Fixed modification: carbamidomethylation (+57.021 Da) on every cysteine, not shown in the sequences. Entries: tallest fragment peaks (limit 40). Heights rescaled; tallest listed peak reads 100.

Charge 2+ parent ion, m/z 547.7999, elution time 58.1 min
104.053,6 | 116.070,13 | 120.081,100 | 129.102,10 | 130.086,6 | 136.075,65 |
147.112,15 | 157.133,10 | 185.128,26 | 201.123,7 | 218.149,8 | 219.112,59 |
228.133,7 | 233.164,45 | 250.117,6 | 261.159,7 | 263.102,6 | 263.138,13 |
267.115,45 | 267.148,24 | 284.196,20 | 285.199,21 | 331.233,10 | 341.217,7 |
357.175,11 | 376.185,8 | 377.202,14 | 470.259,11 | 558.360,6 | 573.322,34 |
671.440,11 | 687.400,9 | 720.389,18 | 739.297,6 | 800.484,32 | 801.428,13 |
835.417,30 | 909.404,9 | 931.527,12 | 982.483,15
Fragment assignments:
- y_1, 147.112
- y_2, 218.149
- y_3, 331.233
- y_5, 558.360
- y_6, 671.440
- y_7, 800.484
- y_8, 931.527
- y_1-H2O, 129.102
- y_1-NH3, 130.086
- y_2-NH3, 201.123
- a_2, 267.115
- int(LNL), 341.217
- int(ELN), 357.175
- int(ELNL), 470.259
- immonium M, 104.053
- immonium Y, 136.075
Candidate peptides:
* YMELNLLAK (firm)
Modifications: none | Formula: C50H83N11O14S | Precursor mass error: +1.0 ppm | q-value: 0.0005 | Measured neutral mass: 1093.585 Da | Order not shown by the fragments: N5-L6

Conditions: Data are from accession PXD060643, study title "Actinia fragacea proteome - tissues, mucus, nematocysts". Organism of origin: Actinia fragacea. Sample conditions: material: nematocysts; extract: SDT buffer protein extract, trypsin digest. The proteins underwent trypsin digestion. Instrument = Q Exactive HF.